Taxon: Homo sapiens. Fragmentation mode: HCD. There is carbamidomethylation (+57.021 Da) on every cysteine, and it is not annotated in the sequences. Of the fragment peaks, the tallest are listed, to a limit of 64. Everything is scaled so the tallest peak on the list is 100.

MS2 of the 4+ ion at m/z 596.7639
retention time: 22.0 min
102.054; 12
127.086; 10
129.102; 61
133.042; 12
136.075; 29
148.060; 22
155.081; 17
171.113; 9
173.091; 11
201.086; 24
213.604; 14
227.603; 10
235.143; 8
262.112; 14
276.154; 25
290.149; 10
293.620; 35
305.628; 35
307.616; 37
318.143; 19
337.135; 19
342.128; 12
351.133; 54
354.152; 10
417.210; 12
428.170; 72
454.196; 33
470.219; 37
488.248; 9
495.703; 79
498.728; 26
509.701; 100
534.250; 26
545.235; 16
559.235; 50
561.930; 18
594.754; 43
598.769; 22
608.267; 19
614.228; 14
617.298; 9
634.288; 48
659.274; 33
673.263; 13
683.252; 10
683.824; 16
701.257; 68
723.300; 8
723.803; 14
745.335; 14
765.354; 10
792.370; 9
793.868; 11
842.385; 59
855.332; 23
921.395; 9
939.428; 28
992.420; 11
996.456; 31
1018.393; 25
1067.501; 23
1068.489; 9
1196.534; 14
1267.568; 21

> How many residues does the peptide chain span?
Peptide length = 21 residues.

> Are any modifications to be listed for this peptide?
Nope.

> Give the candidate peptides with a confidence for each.
RCHCSPGYVAEAGPPHCTAKE
ID confidence: confident

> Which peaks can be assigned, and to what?
102.054 -> Imm-E, 127.086 -> int. PG-CO, 133.042 -> Imm-C(cam), 136.075 -> Imm-Y, 148.060 -> y(1), 155.081 -> int. PG, 171.113 -> int. VA, 173.091 -> int. TA, 201.086 -> int. AE, 227.603 -> b(3)++, 276.154 -> y(2), 307.616 -> b(4)++, 318.143 -> int. PGY, 342.128 -> b(5)-H2O++, 351.133 -> b(5)++, 417.210 -> int. PGYV, 428.170 -> b(7)++, 454.196 -> b(3), 470.219 -> y(8)++, 488.248 -> int. PGYVA, 498.728 -> y(9)++, 509.701 -> b(8)++, 534.250 -> y(10)++, 559.235 -> b(9)++, 561.930 -> y(16)+++, 594.754 -> b(10)++, 598.769 -> y(11)++, 608.267 -> y(5), 614.228 -> b(4), 634.288 -> y(12)++, 659.274 -> b(11)++, 673.263 -> a(5), 683.252 -> b(5)-H2O, 683.824 -> y(13)++, 701.257 -> b(5), 723.300 -> b(13)++, 723.803 -> b(13)++ isotope, 745.335 -> y(6), 765.354 -> y(14)++, 793.868 -> y(15)++, 842.385 -> y(7), 855.332 -> b(7), 939.428 -> y(8), 996.456 -> y(9), 1018.393 -> b(8), 1196.534 -> y(11), 1267.568 -> y(12)